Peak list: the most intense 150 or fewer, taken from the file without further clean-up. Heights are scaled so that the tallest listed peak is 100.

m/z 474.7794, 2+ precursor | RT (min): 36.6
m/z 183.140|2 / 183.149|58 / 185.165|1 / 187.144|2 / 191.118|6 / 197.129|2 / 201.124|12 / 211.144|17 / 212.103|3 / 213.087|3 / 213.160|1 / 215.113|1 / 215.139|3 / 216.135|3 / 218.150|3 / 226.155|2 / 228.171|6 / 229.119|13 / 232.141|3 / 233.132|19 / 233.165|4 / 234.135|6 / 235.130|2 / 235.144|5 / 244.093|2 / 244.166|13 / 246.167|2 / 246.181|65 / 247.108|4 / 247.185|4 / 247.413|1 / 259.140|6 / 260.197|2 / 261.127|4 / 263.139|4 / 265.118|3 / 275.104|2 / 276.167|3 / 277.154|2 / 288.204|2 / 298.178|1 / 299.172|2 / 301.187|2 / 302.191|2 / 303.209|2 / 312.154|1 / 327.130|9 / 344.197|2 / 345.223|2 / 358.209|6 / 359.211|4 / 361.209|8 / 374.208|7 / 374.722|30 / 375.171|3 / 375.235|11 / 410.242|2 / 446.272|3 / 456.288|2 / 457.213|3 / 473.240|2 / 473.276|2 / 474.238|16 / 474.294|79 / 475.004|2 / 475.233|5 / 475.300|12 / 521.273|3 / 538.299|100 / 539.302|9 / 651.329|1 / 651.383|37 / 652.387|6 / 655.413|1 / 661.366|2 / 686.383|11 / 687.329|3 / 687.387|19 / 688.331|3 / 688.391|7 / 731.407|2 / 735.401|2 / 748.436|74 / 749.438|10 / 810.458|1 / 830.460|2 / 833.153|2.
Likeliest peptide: SIPIYVTR, confident
Chemical formula: C44H73N11O12; Monoisotopic mass: 947.5440 Da; Intensity explained: 50%; Bonds covered: 5 of 7; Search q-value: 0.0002; Protein match: Bacteriochlorophyllide d C-8(2)-methyltransferase (bchQ, Q8KBK9); Organism: Chlorobaculum tepidum; Order not shown by the fragments: S1-I2, T7-R8
Marked peaks: 183.149 IP-CO internal, 201.124 b2, 211.144 IP internal, 235.144 YV-CO internal, 259.140 y2-NH3, 263.139 YV internal, 276.167 y2, 277.154 IY internal, 298.178 b3, 358.209 y3-NH3, 374.208 PIY internal, 374.722 y6^2, 375.235 y3, 473.276 PIYV internal, 521.273 y4-NH3, 538.299 y4, 539.302 y4 iso1, 651.383 y5, 652.387 y5 iso1, 731.407 y6-NH3, 748.436 y6, 749.438 y6 iso1

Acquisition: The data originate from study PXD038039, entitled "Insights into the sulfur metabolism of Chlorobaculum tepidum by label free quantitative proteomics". This sample is of Chlorobaculum tepidum TLS origin. Conditions of this sample: material: extracellular sulfur globules; time: 20 hours post incubation. Enzymatic digestion was performed using trypsin. Fragmentation was done with HCD.